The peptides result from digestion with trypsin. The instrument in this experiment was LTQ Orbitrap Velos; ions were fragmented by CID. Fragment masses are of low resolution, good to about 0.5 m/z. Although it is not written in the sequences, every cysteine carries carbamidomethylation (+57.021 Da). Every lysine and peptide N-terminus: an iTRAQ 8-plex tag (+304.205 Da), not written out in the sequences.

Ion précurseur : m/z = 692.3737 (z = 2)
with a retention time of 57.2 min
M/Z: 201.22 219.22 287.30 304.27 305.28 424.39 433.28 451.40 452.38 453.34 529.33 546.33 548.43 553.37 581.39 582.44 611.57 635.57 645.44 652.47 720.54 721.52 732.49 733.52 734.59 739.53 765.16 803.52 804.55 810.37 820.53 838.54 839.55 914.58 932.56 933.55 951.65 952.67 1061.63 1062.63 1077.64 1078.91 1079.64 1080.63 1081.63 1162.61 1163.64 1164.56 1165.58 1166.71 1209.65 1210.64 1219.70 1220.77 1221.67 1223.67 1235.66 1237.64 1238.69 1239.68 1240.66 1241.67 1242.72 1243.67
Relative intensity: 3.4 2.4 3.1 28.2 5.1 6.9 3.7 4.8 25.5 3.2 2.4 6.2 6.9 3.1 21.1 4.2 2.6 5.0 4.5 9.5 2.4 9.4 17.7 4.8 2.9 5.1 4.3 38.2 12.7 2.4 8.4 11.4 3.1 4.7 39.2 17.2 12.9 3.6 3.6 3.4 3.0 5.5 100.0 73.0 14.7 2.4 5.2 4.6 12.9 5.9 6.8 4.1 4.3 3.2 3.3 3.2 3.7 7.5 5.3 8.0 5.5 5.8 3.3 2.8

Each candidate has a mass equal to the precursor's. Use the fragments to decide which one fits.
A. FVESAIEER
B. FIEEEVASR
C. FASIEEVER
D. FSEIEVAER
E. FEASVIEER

The answer is E, FEASVIEER.

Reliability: near certain, 99%
Ion assignments:
y2-NH3: 287.30
y2: 304.27
a1: 424.39
y3: 433.28
b1: 452.38
b1 isotope: 453.34
y4-NH3: 529.33
y4: 546.33
a2: 553.37
b2: 581.39
b2 isotope: 582.44
y5: 645.44
b3: 652.47
b4-H2O: 721.52
y6: 732.49
y6 isotope: 733.52
b4: 739.53
y7: 803.52
y7 isotope: 804.55
b5-H2O: 820.53
b5: 838.54
b5 isotope: 839.55
y8-H2O: 914.58
y8: 932.56
y8 isotope: 933.55
b6: 951.65
b6 isotope: 952.67
b8: 1209.65
b8 isotope: 1210.64